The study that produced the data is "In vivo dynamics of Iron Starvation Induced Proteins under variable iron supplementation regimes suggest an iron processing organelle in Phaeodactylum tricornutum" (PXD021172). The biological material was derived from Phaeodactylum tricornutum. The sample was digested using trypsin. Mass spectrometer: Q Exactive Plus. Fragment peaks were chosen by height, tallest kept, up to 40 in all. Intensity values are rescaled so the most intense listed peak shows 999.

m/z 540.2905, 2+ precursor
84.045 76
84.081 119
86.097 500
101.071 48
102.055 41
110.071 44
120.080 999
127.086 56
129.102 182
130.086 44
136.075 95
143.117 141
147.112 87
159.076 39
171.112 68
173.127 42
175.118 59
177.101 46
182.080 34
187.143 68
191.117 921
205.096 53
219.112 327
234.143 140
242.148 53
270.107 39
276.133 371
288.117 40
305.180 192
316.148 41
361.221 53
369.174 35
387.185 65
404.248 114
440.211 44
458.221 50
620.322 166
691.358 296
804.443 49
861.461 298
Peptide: AFGLASEVASK
How sure: firm
PTMs: none
Calculated mass: 1078.5659 Da
Error: +0.5 ppm
Matched intensity: 90%
Cleavages seen: 8 of 10
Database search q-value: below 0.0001
Taxon: Phaeodactylum tricornutum
Identified fragments: 120.080 (F immonium), 191.117 (a2), 86.097 (L/I immonium), 276.133 (b3), 219.112 (b2), 861.461 (y9), 691.358 (y7), 305.180 (y3), 129.102 (y1-H2O), 620.322 (y6), 143.117 (internal GL-CO), 234.143 (y2), 84.081 (K-NH3 immonium), 404.248 (y4), 147.112 (y1), 84.045 (E-H2O immonium), 171.112 (internal GL), 387.185 (internal ASEV), 205.096 (internal FG), 242.148 (internal GLA), 804.443 (y8), 177.101 (internal FG-CO), 130.086 (y1-NH3), 102.055 (E immonium), 316.148 (internal SEV), 288.117 (internal ASE), 270.107 (internal ASE-H2O), 159.076 (internal AS)